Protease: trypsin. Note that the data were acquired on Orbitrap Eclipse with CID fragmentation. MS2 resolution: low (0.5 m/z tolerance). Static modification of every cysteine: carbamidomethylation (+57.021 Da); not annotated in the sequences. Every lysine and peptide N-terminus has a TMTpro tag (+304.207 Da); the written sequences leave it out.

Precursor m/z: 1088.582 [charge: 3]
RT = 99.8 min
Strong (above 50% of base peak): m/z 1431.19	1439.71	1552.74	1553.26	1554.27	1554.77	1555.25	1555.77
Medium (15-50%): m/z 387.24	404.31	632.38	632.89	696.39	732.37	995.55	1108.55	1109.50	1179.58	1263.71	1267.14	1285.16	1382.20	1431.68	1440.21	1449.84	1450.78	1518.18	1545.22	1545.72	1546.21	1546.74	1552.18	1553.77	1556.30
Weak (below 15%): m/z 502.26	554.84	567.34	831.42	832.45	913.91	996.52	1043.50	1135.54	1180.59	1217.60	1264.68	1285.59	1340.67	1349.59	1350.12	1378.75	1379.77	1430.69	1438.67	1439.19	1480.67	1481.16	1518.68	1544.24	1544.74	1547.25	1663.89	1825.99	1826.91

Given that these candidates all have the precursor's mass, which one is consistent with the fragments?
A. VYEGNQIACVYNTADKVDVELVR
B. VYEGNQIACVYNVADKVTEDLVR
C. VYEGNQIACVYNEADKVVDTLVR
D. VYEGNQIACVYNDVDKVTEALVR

Answer: B, VYEGNQIACVYNVADKVTEDLVR.

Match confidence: 99%
Identified fragments: y3 (387.24); b1 (404.31); y4 (502.26); b2 (567.34); y8^2 (632.38); b3 (696.39); y6 (732.37); y7 (831.42); y13^2 (913.91); b6 (995.55); b6 13C (996.52); y15^2 (1043.50); b7 (1108.55); b7 13C (1109.50); y17^2 (1135.54); b8 (1179.58); b8 13C (1180.59); b16^2 (1217.60); y8 (1263.71); y8 13C (1264.68); b17^2 (1267.14); y20^2 (1285.16); y21^2 (1349.59); y9 (1378.75); y9 13C (1379.77); b19^2 (1382.20); y22^2 (1431.19); b10 (1438.67); b20^2 (1439.71); y10 (1449.84); y10 13C (1450.78); b22^2 (1545.72); y13 (1825.99); y13 13C (1826.91)